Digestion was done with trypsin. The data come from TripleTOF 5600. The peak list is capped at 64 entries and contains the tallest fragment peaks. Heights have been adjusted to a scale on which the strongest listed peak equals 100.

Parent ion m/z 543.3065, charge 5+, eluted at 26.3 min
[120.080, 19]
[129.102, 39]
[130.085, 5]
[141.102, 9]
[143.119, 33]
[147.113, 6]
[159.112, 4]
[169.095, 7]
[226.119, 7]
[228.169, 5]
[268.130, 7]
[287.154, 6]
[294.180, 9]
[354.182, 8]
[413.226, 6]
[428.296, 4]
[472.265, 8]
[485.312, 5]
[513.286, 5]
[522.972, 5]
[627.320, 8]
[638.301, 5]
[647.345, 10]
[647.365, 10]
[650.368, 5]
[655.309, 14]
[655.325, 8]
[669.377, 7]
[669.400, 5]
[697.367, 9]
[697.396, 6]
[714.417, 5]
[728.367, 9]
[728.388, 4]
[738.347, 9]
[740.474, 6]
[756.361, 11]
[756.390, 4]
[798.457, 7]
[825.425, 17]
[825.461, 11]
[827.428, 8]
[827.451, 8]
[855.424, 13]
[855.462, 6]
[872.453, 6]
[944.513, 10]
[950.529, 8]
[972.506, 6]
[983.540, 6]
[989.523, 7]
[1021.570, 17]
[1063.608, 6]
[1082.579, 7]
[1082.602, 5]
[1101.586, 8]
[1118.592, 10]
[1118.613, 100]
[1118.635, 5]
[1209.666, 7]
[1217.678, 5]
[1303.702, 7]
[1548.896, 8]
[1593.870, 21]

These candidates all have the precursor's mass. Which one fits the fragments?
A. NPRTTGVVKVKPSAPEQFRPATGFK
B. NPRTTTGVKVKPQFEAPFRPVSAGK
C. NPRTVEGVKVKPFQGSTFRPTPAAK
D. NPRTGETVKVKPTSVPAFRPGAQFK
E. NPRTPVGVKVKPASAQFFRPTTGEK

D - NPRTGETVKVKPTSVPAFRPGAQFK. Matched b and y ions stand at 6 for A, 5 for B, 2 for C, 12 for D and 2 for E.

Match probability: 99%
What each peak is: 1118.613: y10, 129.102: y1-H2O, 120.080: F immonium, 1021.570: y9, 655.309: b6, 855.424: b8, 756.361: b7, 647.345: y6, 294.180: y2, 738.347: b7-H2O, 728.367: a7, 472.265: PAFR internal, 950.529: y8, 1101.586: y10-NH3, 627.320: a6, 226.119: PGA internal, 147.113: y1, 983.540: b9, 1217.678: y11, 130.085: y1-NH3, 638.301: b6-NH3, 1082.602: b10